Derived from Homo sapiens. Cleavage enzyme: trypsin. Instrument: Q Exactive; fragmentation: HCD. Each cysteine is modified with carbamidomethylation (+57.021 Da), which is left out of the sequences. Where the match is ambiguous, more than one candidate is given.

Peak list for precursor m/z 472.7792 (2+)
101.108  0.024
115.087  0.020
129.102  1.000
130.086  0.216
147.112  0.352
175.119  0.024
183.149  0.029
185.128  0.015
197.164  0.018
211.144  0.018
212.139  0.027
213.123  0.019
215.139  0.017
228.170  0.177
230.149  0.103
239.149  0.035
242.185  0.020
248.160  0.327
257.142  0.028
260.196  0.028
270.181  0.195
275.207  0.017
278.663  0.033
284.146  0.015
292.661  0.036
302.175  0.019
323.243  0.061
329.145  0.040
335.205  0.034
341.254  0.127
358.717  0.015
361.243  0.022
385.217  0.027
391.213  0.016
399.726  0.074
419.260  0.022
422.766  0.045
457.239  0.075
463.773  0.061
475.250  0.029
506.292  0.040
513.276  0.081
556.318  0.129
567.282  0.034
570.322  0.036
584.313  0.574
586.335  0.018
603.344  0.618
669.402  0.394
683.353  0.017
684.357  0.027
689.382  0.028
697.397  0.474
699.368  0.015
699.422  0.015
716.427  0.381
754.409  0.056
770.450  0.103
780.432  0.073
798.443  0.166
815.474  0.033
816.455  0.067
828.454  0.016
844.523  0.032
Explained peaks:
immonium K	101.108
y1-H2O	129.102
y1-NH3	130.086
y1	147.112
int. AI	185.128
int. IT	215.139
y2-H2O	230.149
b2-NH3	239.149
y2	248.160
b4++	257.142
b5-NH3++	284.146
b5++	292.661
int. EQA	329.145
y3	361.243
b3	385.217
b7-NH3++	391.213
b7++	399.726
precursor-H2O++	463.773
b4	513.276
a5	556.318
b5-NH3	567.282
b5	584.313
a6	669.402
y6	689.382
b6	697.397
a7	770.450
b7-H2O	780.432
b7	798.443
y7-NH3	828.454
Top hit: VREQAITK, high, 99%
Formula: C40H73N13O13
Calculated mass: 943.5451 Da
Precursor error: -1.3 ppm
Explained intensity: 65%
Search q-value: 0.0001
Protein match: Utrophin (UTRN, P46939)
Taxon: Homo sapiens
Residues the ladder does not order: V1-R2